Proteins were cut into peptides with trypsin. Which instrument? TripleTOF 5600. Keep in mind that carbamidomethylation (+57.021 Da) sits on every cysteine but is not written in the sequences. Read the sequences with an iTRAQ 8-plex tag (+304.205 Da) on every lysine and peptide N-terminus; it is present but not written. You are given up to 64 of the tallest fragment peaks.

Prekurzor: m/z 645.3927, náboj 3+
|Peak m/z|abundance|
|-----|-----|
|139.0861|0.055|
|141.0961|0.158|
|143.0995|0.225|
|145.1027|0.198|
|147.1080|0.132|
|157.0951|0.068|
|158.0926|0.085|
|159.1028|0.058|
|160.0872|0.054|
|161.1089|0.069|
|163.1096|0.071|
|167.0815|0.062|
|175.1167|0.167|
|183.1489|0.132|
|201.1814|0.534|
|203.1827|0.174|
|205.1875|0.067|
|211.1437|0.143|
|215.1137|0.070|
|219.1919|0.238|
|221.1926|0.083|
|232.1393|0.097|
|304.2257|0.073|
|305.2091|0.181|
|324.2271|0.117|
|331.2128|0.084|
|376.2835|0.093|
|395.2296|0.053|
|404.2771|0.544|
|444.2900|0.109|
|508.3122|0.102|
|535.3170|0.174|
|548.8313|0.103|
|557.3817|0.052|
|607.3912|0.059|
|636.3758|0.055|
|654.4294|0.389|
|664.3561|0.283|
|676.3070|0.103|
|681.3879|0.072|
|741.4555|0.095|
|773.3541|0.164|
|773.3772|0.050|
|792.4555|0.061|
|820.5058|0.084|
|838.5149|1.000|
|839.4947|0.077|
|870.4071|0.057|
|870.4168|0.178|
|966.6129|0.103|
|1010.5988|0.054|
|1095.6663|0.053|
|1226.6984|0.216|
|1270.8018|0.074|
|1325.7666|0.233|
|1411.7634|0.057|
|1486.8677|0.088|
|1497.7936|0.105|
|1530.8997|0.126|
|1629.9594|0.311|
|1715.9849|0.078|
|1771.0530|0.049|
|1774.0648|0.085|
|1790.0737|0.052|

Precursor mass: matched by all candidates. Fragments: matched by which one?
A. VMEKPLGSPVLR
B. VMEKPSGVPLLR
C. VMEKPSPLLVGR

C
The number of matched b and y ions is 9 for A, 10 for B and 14 for C.

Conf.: 99%
Fragment ions: y1 at 175.1167; y2 at 232.1393; y3 at 331.2128; y4 at 444.2900; y5 at 557.3817; y6 at 654.4294; y7 at 741.4555; y8 at 838.5149; y9 at 1270.8018; y11 at 1530.8997; b1 at 404.2771; b2 at 535.3170; b3 at 664.3561; b4 2+ at 548.8313; y1-NH3 at 158.0926; y2-NH3 at 215.1137; y8-H2O at 820.5058; a1 at 376.2835; a3 at 636.3758; internal VG at 157.0951; internal PL-CO at 183.1489; internal PL at 211.1437; internal PLL at 324.2271; internal PSPLL at 508.3122; whole tag at 305.2091